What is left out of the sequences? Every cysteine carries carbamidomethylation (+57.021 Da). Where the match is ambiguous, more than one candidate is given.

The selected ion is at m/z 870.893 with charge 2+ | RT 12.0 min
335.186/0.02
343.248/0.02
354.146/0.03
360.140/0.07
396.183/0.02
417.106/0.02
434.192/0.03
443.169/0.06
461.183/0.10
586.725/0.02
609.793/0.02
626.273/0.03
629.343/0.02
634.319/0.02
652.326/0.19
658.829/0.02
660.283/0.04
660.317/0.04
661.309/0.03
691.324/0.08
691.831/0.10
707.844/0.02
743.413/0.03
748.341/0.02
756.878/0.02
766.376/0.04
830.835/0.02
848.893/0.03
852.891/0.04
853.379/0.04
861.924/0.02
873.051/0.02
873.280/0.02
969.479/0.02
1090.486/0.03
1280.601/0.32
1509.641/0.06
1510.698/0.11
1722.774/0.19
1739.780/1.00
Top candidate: TEETPTGGTTNPYGTSK, probability 90%
Modified residues: none; Elemental formula: C72H113N19O31; Monoisotopic mass: 1739.7850 Da; Share of listed intensity explained: 37%; Neutral mass: 1739.771 Da; Peptide ends: one end was not made by the enzyme; Order not fixed by the main ion series: T1-E2, P5-T10, P12-G14, T15-K17
Assigned peaks: [(335.186, "y(3)"), (360.140, "b(3)"), (443.169, "b(4)-H2O"), (461.183, "b(4)"), (634.319, "y(6)-H2O"), (652.326, "y(6)"), (691.324, "y(14)²⁺"), (691.831, "y(14)²⁺ iso1"), (766.376, "y(7)"), (1280.601, "y(13)"), (1510.698, "y(15)")]

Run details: The peptides come from proteins digested with trypsin.